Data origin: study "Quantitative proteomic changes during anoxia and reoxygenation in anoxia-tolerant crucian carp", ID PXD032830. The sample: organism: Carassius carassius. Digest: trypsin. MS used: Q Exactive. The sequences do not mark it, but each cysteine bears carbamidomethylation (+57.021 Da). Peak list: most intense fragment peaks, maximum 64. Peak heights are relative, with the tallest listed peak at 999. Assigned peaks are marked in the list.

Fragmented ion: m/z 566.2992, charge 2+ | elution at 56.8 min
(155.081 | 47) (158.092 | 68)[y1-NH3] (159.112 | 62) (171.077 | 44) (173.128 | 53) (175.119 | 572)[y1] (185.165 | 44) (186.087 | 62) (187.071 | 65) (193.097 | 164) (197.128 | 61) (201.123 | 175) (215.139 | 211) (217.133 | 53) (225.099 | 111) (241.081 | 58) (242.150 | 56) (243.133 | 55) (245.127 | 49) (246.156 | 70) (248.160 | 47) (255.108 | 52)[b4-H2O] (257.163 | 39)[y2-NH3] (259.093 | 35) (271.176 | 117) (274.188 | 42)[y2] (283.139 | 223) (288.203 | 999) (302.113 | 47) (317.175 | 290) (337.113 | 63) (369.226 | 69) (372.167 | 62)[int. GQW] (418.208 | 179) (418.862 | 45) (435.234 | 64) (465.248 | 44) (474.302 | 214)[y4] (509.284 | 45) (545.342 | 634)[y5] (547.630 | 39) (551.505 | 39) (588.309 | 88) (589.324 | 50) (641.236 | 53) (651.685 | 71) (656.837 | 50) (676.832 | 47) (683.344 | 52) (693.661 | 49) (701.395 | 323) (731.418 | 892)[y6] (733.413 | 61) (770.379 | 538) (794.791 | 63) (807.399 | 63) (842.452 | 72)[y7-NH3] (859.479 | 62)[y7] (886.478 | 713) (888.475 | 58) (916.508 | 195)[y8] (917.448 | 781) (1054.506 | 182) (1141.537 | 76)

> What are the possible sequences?
AGSGQWASLVR (prob. 99%)

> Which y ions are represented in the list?
y1, y2, y4, y5, y6, y7 and y8.

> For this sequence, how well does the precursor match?
The m/z calculates to 566.2989, so the error is +0.5 ppm.

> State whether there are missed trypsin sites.
It has none.

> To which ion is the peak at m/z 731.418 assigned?
The ion at m/z 731.418 is y6, corresponding to the last 6 residues (WASLVR), charge 1+.